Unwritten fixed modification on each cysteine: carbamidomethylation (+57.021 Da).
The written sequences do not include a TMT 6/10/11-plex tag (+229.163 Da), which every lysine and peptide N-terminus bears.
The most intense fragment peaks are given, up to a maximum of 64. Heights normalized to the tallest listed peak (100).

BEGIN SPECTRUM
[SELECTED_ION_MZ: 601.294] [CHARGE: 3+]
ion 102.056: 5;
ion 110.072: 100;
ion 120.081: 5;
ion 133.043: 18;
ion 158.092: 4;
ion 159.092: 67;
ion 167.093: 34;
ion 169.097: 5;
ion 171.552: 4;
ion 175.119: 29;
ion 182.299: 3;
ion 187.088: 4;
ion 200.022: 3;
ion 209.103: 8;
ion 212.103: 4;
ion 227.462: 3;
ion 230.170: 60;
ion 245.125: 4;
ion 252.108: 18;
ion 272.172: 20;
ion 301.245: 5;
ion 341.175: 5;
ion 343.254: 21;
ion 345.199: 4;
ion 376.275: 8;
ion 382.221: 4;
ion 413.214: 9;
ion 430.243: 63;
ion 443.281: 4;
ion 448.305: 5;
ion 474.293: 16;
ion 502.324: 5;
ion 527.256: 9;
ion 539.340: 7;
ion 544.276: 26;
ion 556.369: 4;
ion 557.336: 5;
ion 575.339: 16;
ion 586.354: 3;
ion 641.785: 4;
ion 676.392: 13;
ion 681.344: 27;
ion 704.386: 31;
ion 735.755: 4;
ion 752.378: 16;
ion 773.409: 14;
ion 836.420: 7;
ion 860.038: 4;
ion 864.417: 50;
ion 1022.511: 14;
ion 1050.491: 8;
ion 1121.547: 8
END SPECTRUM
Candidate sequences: {"LMTECWAHNPASR": 0.99}
Molecular formula: C74[13C]4H121N22[15N]O22S2
Calculated monoisotopic mass: 1800.8602 Da
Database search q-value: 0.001
From protein: Bone morphogenetic protein receptor type-1B (BMPR1B, O00238)
Species: Homo sapiens
Order taken from the database: P10-S12
Explained peaks: Imm-E = 102.06, Imm-H = 110.07, Imm-C(cam) = 133.04, y1-NH3 = 158.09, Imm-W = 159.09, internal PA = 169.10, y1 = 175.12, internal AH = 209.10, internal NP = 212.10, whole tag = 230.17, y2-NH3 = 245.13, internal HN = 252.11, y6^2 = 341.18, b1 = 343.25, y4-NH3 = 413.21, y4 = 430.24, b2 = 474.29, y5-NH3 = 527.26, y5 = 544.28, b3-H2O = 557.34, b3 = 575.34, a4 = 676.39, y6 = 681.34, b4 = 704.39, y7 = 752.38, a5 = 836.42, b5 = 864.42, b6 = 1050.49, b7 = 1121.55

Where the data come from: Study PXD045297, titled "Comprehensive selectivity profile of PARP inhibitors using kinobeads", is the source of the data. The sample under study is from Homo sapiens. Conditions of this sample: material: lysate mix of HEK293, K-562, HepG2 cells and placenta; method: kinobeads pull-down, TMT labelled. The proteins had been digested by trypsin.